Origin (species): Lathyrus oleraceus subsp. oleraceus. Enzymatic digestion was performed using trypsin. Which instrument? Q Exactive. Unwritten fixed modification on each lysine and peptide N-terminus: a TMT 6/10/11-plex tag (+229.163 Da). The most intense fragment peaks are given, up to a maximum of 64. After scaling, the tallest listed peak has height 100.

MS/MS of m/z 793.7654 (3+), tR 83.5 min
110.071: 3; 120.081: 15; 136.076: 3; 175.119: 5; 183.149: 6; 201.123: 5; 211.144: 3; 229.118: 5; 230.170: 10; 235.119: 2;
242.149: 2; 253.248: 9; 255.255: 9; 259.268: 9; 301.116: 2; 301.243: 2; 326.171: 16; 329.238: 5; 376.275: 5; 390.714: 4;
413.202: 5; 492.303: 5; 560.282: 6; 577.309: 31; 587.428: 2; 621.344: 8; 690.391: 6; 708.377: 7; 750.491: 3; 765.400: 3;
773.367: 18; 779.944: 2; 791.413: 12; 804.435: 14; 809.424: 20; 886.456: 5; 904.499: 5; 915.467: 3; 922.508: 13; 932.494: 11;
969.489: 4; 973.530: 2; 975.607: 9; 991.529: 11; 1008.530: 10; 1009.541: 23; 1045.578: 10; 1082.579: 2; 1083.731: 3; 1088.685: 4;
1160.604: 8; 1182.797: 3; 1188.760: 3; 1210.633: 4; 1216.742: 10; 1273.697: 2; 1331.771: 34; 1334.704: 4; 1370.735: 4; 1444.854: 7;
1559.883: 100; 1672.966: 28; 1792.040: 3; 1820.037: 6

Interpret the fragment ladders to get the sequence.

Charge 3+ and m/z 793.7654 put the neutral mass of the precursor at 2378.274 Da.

y ions read from the C-terminal end; the starting point is water plus a proton (19.018):
y1 175.119: +156.101 = R
y 577.309: +402.190 = an unread stretch
y 690.391: +113.082 = L/I
y 804.435: +114.044 = N
y 932.494: +128.059 = Q
y 1045.578: +113.084 = L/I
y 1160.604: +115.026 = D
y 1273.697: +113.093 = L/I
y 1370.735: +97.038 = P
Delta mass, final y ion to intact peptide (MH+): 1008.55 = an unread stretch

Take a proton (1.007) as the start and read the b series from the N-terminus:
b1 329.238: +328.231 = V with the terminal +229.16
b2 492.303: +163.065 = Y
b3 621.344: +129.041 = E
b4 708.377: +87.033 = S
b5 809.424: +101.047 = T
b6 922.508: +113.084 = L/I
b7 1009.541: +87.033 = S
b 1334.704: +325.163 = an unread stretch

Combined: VYESTLSPLDLQNL[402.190 Da]R. These steps give only the mass of each gap. Mass does not tell L from I, so L stands for either.

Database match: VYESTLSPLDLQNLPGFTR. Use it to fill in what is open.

PGFT accounts for the 402.190 gap (calc. 402.190).
The whole peptide comes to 2378.268 Da, against 2378.274 measured.

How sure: 0.99
Peak labels: Imm-F = 120.081; Imm-Y = 136.076; y(1) = 175.119; intact tag = 230.170; a(1) = 301.243; int(PLD) = 326.171; b(1) = 329.238; int(SPLD) = 413.202; b(2) = 492.303; y(5)-NH3 = 560.282; y(5) = 577.309; b(3) = 621.344; y(6) = 690.391; b(4) = 708.377; b(5)-H2O = 791.413; y(7) = 804.435; b(5) = 809.424; b(6)-H2O = 904.499; y(8)-NH3 = 915.467; b(6) = 922.508; y(8) = 932.494; b(7)-H2O = 991.529; b(7) = 1009.541; y(9) = 1045.578; y(10) = 1160.604; y(11) = 1273.697; b(10) = 1334.704; y(12) = 1370.735